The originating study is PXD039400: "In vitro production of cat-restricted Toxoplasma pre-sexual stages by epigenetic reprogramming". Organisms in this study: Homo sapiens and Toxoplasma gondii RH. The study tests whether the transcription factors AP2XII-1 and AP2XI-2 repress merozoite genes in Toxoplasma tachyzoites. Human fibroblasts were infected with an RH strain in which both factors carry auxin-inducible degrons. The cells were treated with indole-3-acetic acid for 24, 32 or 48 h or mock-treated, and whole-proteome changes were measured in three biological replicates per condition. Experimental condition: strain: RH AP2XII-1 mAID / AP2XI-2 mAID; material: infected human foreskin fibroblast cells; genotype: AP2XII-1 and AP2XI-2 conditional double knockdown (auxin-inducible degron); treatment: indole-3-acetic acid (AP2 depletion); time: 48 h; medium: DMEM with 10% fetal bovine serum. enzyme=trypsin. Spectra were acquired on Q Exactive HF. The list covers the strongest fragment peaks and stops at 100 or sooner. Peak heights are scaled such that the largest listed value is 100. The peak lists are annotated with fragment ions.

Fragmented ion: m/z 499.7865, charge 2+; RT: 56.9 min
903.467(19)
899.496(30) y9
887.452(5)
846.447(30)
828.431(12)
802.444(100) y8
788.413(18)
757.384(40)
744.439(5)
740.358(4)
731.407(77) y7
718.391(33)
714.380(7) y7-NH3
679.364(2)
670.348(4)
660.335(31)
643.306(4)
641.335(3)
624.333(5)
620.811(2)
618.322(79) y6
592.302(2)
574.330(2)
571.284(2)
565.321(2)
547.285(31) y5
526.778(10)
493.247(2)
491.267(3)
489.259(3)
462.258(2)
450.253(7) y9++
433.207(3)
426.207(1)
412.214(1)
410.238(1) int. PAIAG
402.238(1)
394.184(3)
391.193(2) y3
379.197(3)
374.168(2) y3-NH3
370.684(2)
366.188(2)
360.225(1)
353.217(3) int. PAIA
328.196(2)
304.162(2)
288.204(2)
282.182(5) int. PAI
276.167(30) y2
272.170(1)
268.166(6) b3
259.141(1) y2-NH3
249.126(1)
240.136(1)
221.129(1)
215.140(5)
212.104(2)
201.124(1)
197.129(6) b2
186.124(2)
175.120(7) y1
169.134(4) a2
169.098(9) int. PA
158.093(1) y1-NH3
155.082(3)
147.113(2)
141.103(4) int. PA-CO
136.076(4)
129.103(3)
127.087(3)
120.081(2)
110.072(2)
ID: VPAIAGVDTR
Match probability: 0.99
Runners-up: none close
Calculated monoisotopic mass: 997.5556 Da | Mass error: +2.8 ppm | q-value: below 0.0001 | Protein's organism: Toxoplasma gondii | Residues the ladder does not order: G6-V7